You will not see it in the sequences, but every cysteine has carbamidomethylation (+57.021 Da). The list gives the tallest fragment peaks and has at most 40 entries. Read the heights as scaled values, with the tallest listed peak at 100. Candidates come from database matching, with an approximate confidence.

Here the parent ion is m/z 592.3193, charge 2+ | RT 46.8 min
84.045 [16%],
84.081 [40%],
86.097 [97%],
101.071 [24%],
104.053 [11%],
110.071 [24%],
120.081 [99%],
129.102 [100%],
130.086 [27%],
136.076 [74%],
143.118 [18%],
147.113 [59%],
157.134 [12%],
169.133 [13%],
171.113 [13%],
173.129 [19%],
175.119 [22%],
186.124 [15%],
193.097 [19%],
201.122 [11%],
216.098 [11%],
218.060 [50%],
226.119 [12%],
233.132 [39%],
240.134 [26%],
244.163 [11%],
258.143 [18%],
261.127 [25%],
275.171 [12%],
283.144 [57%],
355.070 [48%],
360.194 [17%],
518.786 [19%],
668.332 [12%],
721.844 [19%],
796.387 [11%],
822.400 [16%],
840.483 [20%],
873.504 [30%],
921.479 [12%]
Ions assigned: 147.113 [y1]; 275.171 [y2]; 873.504 [y7]; 518.786 [y8 2+]; 796.387 [b6]; 129.102 [y1-H2O]; 130.086 [y1-NH3]; 258.143 [y2-NH3]; 283.144 [a2]; 84.045 [Imm-E-H2O]; 84.081 [Imm-K-NH3]; 86.097 [Imm-L/I]; 101.071 [Imm-Q]; 120.081 [Imm-F]; 136.076 [Imm-Y]
Candidate: FYDKELLQK - confident, 99%
Chemical formula: C56H86N12O16
Calculated monoisotopic mass: 1182.6285 Da
Precursor mass error: -3.7 ppm
Share of listed intensity explained: 58%
Bond coverage: 5 of 8
Order not shown by the fragments: D3-L6

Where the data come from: Proteins were cut into peptides with trypsin.